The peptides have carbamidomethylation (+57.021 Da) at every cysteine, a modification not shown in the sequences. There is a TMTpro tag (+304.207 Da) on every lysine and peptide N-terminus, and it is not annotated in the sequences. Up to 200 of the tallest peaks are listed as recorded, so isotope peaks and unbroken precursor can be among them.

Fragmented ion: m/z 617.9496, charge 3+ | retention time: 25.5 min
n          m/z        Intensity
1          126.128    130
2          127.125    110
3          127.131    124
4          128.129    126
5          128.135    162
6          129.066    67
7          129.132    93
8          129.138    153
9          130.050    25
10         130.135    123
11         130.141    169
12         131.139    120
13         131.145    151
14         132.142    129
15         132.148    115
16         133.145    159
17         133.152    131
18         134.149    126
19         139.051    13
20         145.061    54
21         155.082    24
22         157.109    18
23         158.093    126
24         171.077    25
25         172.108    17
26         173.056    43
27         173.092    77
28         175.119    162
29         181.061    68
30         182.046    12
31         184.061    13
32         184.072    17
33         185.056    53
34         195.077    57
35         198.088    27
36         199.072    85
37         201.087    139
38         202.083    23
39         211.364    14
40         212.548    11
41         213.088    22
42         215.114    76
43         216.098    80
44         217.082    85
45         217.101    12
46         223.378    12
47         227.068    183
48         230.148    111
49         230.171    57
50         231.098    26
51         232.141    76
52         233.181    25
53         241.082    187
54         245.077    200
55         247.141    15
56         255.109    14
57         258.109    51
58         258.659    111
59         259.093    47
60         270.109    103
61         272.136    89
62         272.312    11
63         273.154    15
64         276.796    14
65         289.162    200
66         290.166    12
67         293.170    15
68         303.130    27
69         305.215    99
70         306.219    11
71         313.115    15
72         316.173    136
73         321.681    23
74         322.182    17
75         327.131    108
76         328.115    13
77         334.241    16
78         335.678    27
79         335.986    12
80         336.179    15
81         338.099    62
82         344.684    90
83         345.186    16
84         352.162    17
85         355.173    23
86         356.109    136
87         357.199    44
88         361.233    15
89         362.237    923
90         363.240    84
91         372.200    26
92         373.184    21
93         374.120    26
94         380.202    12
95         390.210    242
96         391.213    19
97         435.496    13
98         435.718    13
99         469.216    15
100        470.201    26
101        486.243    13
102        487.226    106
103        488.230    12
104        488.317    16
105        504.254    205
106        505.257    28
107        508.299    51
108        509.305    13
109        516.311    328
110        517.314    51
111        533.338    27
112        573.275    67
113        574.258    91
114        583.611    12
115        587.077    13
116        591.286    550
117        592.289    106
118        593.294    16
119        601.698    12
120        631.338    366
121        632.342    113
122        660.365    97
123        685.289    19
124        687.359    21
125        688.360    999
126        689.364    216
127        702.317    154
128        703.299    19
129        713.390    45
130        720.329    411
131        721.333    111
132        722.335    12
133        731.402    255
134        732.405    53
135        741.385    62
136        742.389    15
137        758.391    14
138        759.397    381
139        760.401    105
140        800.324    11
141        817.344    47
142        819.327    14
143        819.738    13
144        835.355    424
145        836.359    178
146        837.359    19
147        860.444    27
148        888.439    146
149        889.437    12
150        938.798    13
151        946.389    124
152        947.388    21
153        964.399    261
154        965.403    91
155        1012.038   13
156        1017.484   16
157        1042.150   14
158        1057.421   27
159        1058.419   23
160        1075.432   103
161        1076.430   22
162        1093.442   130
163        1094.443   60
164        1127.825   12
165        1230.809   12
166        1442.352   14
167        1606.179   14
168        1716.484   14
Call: GPGDGAEEDESNTGGR (prob. 99%)
Molecular formula: C66[13C]7H115N21[15N]2O33; Calculated monoisotopic mass: 1850.8203 Da; Cleavages seen: 14 of 15; Protein's organism: Rattus norvegicus; Neutral mass: 1850.827 Da; Residues the ladder does not order: P2-G3
Labelled peaks: reporter (126.128) | reporter (127.125) | reporter (127.131) | reporter (128.129) | reporter (128.135) | int. GA (129.066) | reporter (129.132) | reporter (129.138) | reporter (130.135) | reporter (130.141) | reporter (131.139) | reporter (131.145) | reporter (132.142) | reporter (132.148) | reporter (133.145) | reporter (133.152) | reporter (134.149) | int. GD-28 (145.061) | int. PG (155.082) | y(1)-18 (157.109) | y(1)-17 (158.093) | int. GD (173.056) | int. AE-28 (173.092) | y(1) (175.119) | int. SN-18 (184.072) | int. NT-18 (198.088) | int. ES-18 (199.072) | int. AE (201.087) | int. SN (202.083) | y(2)-17 (215.114) | int. NT (216.098) | int. ES (217.082) | int. NT M+1 (217.101) | int. ED-18 (227.068) | int. EE-28 (231.098) | y(2) (232.141) | int. EE-18 (241.082) | int. ED (245.077) | int. GAE (258.109) | int. EE (259.093) | int. PGD (270.109) | y(3)-17 (272.136) | y(3) (289.162) | y(3) M+1 (290.166) | int. SNT (303.130) | intact tag (305.215) | intact tag M+1 (306.219) | int. PGDG (327.131) | a(1) (334.241) | int. EED-18 (356.109) | b(1) (362.237) | b(1) M+1 (363.240) | y(4)-18 (372.200) | y(4)-17 (373.184) | int. EED (374.120) | y(4) (390.210) | y(4) M+1 (391.213) | y(5)-18 (486.243) | y(5)-17 (487.226) | y(5)-17 M+1 (488.230) | a(3) (488.317) | y(5) (504.254) | y(5) M+1 (505.257) | b(3) (516.311) | b(3) M+1 (517.314) | y(6)-18 (573.275) | y(6)-17 (574.258) | y(6) (591.286) | y(6) M+1 (592.289) | y(6) M+2 (593.294) | b(4) (631.338) | b(4) M+1 (632.342) | a(5) (660.365) | b(5) (688.360) | b(5) M+1 (689.364) | y(7)-18 (702.317) | y(7)-17 (703.299) | y(7) (720.329) | y(7) M+1 (721.333) | y(7) M+2 (722.335) | a(6) (731.402) | a(6) M+1 (732.405) | b(6)-18 (741.385) | b(6)-18 M+1 (742.389) | b(6) (759.397) | b(6) M+1 (760.401) | y(8)-18 (817.344) | y(8) (835.355) | y(8) M+1 (836.359) | y(8) M+2 (837.359) | a(7) (860.444) | b(7) (888.439) | b(7) M+1 (889.437) | y(9)-18 (946.389) | y(9)-18 M+1 (947.388) | y(9) (964.399) | y(9) M+1 (965.403) | b(8) (1017.484) | y(10)-18 (1075.432) | y(10)-18 M+1 (1076.430) | y(10) (1093.442) | y(10) M+1 (1094.443)

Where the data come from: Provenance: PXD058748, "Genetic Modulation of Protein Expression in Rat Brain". The sample under study is from Rattus norvegicus. Experimental condition: material: whole brain. Protease for the digest: trypsin. Which instrument and fragmentation? Orbitrap Fusion and HCD.